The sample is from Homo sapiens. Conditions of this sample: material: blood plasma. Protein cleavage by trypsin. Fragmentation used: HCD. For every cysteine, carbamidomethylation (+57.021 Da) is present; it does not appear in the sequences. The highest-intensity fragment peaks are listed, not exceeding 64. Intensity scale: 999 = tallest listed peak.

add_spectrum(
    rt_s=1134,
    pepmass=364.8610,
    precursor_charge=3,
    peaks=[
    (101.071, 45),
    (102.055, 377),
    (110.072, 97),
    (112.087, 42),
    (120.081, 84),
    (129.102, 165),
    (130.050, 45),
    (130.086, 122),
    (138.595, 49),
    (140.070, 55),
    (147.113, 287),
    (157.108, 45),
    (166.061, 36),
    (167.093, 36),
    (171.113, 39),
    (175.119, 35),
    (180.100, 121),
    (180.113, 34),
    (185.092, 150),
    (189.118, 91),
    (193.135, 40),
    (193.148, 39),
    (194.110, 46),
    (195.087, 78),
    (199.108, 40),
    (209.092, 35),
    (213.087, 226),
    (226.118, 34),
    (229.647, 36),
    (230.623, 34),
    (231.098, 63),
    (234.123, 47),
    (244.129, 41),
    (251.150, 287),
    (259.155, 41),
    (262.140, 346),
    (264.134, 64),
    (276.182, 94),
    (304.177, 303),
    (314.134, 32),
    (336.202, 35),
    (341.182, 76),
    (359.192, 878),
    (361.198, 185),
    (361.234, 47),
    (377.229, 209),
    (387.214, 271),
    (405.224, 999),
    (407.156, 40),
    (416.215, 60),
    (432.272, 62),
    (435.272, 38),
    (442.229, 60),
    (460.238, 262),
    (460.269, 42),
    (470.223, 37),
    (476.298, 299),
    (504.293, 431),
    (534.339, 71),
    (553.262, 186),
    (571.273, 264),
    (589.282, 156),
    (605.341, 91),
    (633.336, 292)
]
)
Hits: {"RFTVETPDK": "very high, 99%"}
Chemical formula: C48H77N13O16; Error: +0.0 ppm; Intensity explained: 77%; Cleavages seen: 7 of 8; Residues whose order the peaks leave open: R1-F2
Assignments:
  102.055 imm E
  112.087 imm R-NH3
  120.081 imm F
  129.102 y1-H2O
  130.086 y1-NH3
  147.113 y1
  171.113 int. TP-CO
  180.100 y3²⁺
  185.092 int. PD-CO
  194.110 b3-H2O²⁺
  199.108 int. TP
  213.087 int. PD
  230.623 y4²⁺
  231.098 int. ET
  244.129 y2-H2O
  262.140 y2
  276.182 a2
  304.177 b2
  314.134 int. TPD
  341.182 y3-H2O
  359.192 y3
  377.229 a3
  387.214 b3-H2O
  405.224 b3
  442.229 y4-H2O
  460.238 y4
  476.298 a4
  504.293 b4
  571.273 y5-H2O
  589.282 y5
  605.341 a5
  633.336 b5